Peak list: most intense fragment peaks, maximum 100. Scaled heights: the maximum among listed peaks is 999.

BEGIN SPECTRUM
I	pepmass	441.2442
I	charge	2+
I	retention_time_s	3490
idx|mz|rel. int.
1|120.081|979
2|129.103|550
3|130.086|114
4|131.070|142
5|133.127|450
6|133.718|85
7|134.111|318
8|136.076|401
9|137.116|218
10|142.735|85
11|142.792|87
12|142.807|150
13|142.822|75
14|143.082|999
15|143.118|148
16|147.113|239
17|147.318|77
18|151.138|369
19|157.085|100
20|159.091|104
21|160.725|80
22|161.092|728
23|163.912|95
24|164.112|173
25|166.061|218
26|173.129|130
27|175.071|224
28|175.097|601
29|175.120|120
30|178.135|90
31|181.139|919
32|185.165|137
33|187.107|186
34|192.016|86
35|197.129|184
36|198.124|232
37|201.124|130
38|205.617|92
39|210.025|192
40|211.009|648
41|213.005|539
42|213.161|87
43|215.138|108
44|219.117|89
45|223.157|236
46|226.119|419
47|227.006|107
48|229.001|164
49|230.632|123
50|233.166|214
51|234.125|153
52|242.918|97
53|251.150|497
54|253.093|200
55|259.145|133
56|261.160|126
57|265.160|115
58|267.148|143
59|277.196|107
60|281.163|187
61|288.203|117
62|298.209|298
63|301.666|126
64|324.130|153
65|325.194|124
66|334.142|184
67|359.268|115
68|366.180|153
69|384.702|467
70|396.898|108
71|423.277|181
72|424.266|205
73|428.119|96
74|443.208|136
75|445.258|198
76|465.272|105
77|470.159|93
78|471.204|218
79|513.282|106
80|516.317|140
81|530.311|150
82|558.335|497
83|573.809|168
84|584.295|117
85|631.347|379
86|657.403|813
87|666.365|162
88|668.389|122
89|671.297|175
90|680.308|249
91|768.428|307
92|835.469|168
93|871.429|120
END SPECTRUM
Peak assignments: 151.14 y1 +K(+4.03) | 298.21 y2 +F | 516.32 y4 +AF | 631.35 y5 +D | 384.70 y6^2+ +H | 251.15 b2 +LH | 366.18 b3 +D | 219.12 b4^2+ +A | 584.30 b5 +F | 133.13 y1-H2O | 134.11 y1-NH3 | 223.16 a2 | 120.08 F immonium
Peptide matches: {"LHDAFFK(+4.03)": "98%"}
Modified residues: a SILAC label on K7 | Mass error: -0.7 ppm | Matched intensity: 21% | Bonds covered: 6 of 6 | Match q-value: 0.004 | Organism: Homo sapiens | Order taken from the database: none

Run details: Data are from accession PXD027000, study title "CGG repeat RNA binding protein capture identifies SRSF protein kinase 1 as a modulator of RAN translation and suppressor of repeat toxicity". Material from Homo sapiens was analysed. Digested with trypsin. The peptide ions were fragmented by HCD; the mass spectrometer was Orbitrap Fusion.